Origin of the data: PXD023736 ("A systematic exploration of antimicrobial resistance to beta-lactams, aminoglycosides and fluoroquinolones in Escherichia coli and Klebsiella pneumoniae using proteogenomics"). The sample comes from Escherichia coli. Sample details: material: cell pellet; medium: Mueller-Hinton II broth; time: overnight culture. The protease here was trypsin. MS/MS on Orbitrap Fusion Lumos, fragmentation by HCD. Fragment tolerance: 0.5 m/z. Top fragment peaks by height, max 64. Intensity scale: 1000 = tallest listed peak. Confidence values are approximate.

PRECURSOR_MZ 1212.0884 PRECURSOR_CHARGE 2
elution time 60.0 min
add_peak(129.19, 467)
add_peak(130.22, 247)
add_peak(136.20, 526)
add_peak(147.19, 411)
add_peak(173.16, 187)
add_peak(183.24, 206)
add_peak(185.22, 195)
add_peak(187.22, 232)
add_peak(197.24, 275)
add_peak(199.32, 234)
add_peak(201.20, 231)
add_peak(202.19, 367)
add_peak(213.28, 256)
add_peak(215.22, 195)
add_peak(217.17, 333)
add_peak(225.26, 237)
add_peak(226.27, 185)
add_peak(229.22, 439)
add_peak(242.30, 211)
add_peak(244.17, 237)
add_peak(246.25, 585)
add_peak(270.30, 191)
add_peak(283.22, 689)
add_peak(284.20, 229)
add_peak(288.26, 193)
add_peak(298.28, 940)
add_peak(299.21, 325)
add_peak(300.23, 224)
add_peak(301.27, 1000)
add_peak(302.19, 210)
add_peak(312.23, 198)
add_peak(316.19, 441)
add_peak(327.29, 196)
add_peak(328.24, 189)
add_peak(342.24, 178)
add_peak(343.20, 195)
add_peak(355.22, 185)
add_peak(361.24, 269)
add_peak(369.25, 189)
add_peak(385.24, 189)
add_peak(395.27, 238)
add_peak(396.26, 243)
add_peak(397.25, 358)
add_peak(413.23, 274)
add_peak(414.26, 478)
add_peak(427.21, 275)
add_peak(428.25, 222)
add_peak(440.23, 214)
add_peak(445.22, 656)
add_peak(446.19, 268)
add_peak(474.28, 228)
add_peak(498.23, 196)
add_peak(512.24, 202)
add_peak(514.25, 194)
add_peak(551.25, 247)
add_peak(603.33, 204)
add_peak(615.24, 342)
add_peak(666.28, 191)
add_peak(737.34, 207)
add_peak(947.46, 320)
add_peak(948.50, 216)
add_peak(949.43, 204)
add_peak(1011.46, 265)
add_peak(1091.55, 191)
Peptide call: NSVLVDNGDLIQGSPLADYM[Oxidation]SAK
Match probability: 0.90
Mods: oxidation on M20
Error: -2.6 ppm
Matched intensity: 30%
Protein: 2',3'-cyclic-nucleotide 2'-phosphodiesterase/3'-nucleotidase (cpdB, P08331)
Observed mass: 2422.162 Da
Peak labels:
| m/z | ion |
|---|---|
| 301.27 | b3 |
| 283.22 | b3-H2O |
| 136.20 | immonium Y |
| 414.26 | b4 |
| 129.19 | y1-H2O |
| 147.19 | y1 |
| 202.19 | b2 |
| 397.25 | b4-NH3 |
| 615.24 | y5 |
| 1011.46 | y9 |
| 396.26 | b4-H2O |
| 201.20 | y2-NH3 |
| 185.22 | b2-NH3 |
| 288.26 | y3-NH3 |